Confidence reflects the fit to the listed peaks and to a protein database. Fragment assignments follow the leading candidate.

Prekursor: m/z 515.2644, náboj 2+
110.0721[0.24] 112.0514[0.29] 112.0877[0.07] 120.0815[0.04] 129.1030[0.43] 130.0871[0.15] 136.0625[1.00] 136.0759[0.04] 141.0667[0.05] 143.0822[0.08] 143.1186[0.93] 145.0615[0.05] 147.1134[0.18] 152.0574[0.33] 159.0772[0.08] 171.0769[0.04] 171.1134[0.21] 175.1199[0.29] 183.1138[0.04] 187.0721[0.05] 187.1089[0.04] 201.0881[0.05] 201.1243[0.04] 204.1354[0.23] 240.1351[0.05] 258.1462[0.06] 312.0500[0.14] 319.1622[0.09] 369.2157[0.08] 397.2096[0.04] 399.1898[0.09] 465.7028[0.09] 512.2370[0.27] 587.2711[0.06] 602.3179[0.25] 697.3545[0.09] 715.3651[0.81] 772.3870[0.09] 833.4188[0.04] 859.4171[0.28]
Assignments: 147.1134 y1, 204.1354 y2, 319.1622 y3, 602.3179 y6, 715.3651 y7, 772.3870 y8, 859.4171 y9, 171.1134 b2, 258.1462 b3, 129.1030 y1-18, 130.0871 y1-17, 187.1089 y2-17, 697.3545 y7-18, 240.1351 b3-18, 143.1186 a2, 143.0822 int(GP(ox)-28), 145.0615 int(SG), 171.0769 int(GP(ox)), 183.1138 int(IS-18), 201.1243 int(IS), 397.2096 int(P(ox)P(ox)GI), 399.1898 int(P(ox)GID), 512.2370 int(P(ox)P(ox)GID)
Interpretation: GISGP(ox)P(ox)GIDGK
Certainty: 75%
Precursor neutral mass: 1028.514 Da

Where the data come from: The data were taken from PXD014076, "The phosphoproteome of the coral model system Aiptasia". This sample is of Exaiptasia diaphana origin. Recorded for this sample: material: whole anemones; extract: TiO2 phosphopeptide enrichment after high pH fractionation. Protein cleavage by trypsin. These are deconvoluted peaks, so an ion of higher charge, the precursor included, can appear at its 1+ m/z.